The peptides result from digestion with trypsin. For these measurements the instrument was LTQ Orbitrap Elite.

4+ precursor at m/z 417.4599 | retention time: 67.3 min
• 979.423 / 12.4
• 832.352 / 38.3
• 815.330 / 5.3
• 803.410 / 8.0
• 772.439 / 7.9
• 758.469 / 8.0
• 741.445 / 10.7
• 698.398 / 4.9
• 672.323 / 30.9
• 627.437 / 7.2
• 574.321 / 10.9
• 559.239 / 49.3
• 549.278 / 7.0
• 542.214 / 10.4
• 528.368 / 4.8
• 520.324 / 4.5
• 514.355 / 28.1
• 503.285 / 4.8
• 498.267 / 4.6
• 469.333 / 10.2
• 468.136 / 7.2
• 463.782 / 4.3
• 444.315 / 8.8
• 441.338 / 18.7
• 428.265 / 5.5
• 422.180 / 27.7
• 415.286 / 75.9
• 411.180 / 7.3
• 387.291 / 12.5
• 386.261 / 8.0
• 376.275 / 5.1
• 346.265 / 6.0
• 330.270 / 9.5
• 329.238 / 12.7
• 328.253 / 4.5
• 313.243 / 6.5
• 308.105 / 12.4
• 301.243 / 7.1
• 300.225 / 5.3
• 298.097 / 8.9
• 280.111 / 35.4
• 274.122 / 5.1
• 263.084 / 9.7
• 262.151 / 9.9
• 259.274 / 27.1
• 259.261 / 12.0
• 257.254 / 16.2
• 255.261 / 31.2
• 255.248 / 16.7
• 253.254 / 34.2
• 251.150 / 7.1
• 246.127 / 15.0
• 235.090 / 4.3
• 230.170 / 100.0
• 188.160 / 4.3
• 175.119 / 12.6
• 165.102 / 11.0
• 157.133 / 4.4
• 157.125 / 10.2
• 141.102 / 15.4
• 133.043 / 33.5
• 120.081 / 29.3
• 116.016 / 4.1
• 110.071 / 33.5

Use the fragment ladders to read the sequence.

Given a precursor m/z of 417.4599 and a charge of 4+, the neutral mass equals 1665.810 Da.

y series, reading in from the C-terminus, initial value water plus a proton (19.018):
y1 175.119: +156.101 = R
y2 262.151: +87.032 = S
y3 422.180: +160.029 = C(+57.02)
y4 559.239: +137.059 = H
y5 672.323: +113.084 = L/I
y6 832.352: +160.029 = C(+57.02)
y7 979.423: +147.071 = F
The whole peptide (MH+) lies 687.39 above the last y ion, matching an unresolved gap

b ions in order from the N-terminus, measured from a proton (1.007):
b2 415.286: +414.279 = a gap that fits G + K(+229.16) (order open)
b3 528.368: +113.082 = L/I

The complement of y 979.423 lies 160.03 from b 528.368: C(+57.02)

So far the sequence reads [414.279 Da]LC(+57.02)FC(+57.02)LHC(+57.02)SR, with masses in place of the unread parts. Any L could be I.

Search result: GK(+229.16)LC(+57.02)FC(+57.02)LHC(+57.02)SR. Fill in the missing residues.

414.279 = GK(+229.16) (calculated 414.279)
Total: 1665.810 Da calculated, 1665.810 Da from the precursor.

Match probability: 99%
Identified fragments:
230.170 tag ion
415.286 b2
559.239 y4
832.352 y6
133.043 imm C(cam)
110.071 imm H
672.323 y5
120.081 imm F
422.180 y3
175.119 y1
387.291 a2
979.423 y7
542.214 y4-NH3
262.151 y2
411.180 internal C(+57.02)LH
468.136 internal C(+57.02)FC(+57.02)
815.330 y6-NH3
528.368 b3